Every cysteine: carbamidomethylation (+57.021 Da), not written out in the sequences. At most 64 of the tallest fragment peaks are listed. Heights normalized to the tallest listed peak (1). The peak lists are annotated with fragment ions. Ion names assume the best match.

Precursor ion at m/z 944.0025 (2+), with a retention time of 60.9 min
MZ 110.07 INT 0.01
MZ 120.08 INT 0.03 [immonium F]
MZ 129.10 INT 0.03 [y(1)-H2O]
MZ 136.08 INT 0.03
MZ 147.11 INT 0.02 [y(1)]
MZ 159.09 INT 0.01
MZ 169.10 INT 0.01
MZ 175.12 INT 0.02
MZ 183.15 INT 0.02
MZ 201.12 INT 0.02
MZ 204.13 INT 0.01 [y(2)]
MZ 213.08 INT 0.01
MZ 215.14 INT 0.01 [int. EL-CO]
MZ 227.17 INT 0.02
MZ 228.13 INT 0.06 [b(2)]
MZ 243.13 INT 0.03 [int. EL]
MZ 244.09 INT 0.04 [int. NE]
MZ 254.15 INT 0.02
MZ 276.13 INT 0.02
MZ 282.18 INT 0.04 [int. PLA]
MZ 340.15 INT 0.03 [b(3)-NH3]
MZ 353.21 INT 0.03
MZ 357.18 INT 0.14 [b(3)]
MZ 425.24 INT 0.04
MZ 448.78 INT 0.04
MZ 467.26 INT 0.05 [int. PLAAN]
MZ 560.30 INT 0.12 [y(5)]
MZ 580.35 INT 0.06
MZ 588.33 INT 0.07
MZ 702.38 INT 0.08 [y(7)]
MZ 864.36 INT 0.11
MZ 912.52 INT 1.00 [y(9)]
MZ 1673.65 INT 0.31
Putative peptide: INELFNMLPLAANIEGK (0.90)
Formula: C85H139N21O25S
Intensity explained: 67%
Source protein: Serine/threonine-protein phosphatase (PPAR00522_LOCUS13700, A0A7S0V3D6)
Measured neutral mass: 1885.990 Da

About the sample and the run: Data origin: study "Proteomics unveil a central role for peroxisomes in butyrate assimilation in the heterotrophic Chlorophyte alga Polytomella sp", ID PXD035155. Material from Polytomella sp. SAG 198.80 was analysed. Protease used: trypsin. Instrument used: Q Exactive HF.